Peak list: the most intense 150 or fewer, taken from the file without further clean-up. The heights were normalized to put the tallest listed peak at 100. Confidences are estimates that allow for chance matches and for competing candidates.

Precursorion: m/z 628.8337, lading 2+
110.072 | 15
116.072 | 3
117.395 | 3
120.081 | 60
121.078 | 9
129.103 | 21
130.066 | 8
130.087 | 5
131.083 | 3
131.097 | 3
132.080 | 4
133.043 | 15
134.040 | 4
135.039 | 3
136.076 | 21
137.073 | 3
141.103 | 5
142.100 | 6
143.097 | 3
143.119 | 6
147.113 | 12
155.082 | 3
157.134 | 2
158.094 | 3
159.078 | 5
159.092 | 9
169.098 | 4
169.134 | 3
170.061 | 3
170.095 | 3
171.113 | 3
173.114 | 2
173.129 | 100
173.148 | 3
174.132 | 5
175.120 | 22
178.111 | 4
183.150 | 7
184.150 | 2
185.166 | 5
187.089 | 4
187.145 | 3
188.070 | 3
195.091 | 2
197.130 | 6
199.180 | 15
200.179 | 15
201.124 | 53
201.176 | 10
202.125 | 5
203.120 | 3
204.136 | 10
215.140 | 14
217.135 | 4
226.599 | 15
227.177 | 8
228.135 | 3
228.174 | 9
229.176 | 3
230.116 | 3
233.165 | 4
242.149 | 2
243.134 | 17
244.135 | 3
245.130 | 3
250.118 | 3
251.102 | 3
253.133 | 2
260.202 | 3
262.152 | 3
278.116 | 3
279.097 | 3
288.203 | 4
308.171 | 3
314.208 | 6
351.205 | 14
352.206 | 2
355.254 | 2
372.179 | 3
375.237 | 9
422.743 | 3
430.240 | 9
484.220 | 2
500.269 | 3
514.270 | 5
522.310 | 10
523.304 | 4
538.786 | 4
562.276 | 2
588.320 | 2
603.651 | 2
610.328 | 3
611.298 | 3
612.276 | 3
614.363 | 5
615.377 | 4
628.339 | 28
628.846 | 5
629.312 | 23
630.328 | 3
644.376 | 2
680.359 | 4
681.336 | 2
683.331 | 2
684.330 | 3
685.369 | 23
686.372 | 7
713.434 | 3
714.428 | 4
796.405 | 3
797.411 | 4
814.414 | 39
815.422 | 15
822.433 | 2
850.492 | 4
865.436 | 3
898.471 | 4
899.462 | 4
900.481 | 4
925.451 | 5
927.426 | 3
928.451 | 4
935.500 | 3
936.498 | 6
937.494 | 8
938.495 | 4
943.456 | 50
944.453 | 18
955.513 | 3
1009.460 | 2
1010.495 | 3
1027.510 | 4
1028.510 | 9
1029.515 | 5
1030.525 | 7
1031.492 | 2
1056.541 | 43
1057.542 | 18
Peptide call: SLLEEYFSIR - 0.99
Elemental formula: C58H89N13O18
Calculated mass: 1255.6449 Da
Precursor mass error: +6.4 ppm
Share of listed intensity explained: 51%
Cleavages seen: 8 of 9
Order taken from the database: S1-L2
Fragment annotation: 120.081 immonium F, 136.076 immonium Y, 158.094 y1-NH3+, 173.129 a2+, 174.132 a2+ M+1, 175.120 y1+, 199.180 int. LL-CO, 201.124 b2+, 202.125 b2+ M+1, 215.140 int. LE-CO, 227.177 int. LL, 243.134 int. LE, 244.135 int. LE M+1, 288.203 y2+, 314.208 b3+, 372.179 int. LEE, 375.237 y3+, 522.310 y4+, 685.369 y5+, 686.372 y5+ M+1, 796.405 y6-H2O+, 814.414 y6+, 815.422 y6+ M+1, 925.451 y7-H2O+, 943.456 y7+, 944.453 y7+ M+1, 1056.541 y8+, 1057.542 y8+ M+1

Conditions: The sample under study is from Arabidopsis thaliana. Sample conditions: strain: Col-0; genotype: wild type; treatment: 15N metabolic labelling. Protein cleavage by trypsin. Instrument: Orbitrap Exploris 240, HCD.